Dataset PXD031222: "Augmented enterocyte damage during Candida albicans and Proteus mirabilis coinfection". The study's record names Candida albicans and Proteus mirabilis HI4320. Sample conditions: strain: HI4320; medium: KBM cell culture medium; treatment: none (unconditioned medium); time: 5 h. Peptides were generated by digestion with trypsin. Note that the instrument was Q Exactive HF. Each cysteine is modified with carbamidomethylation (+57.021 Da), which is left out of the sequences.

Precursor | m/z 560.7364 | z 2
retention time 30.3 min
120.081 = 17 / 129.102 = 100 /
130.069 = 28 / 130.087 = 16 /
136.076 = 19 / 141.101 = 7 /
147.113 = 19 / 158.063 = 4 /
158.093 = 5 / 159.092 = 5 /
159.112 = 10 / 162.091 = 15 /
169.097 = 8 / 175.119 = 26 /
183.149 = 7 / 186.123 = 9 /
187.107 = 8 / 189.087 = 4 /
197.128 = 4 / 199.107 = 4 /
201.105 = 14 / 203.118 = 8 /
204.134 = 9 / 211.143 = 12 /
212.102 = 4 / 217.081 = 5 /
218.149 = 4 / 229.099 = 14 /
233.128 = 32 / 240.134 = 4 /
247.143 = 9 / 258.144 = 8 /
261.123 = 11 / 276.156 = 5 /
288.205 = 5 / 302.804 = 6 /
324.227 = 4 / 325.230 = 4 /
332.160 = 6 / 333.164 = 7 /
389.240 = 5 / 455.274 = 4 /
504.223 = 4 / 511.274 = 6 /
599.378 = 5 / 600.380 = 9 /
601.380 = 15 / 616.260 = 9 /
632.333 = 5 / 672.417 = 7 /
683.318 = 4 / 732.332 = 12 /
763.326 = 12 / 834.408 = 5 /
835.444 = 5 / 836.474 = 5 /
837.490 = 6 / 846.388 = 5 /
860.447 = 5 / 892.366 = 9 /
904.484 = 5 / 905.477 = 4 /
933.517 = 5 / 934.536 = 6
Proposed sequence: (+26)-MAEFGSCHR
Reliability: 85%
Modified residues: an acetaldehyde adduct on the N-terminus
Mass error: -0.7 ppm
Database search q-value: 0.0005
From protein: Threonine--tRNA ligase (thrS, B4ETK6)
Observed mass: 1119.458 Da
Peaks accounted for: 130.069 is a1, 175.119 is y1, 120.081 is imm F, 229.099 is b2, 201.105 is a2, 763.326 is y6, 616.260 is y5, 892.366 is y7, 158.093 is y1-NH3, 158.063 is b1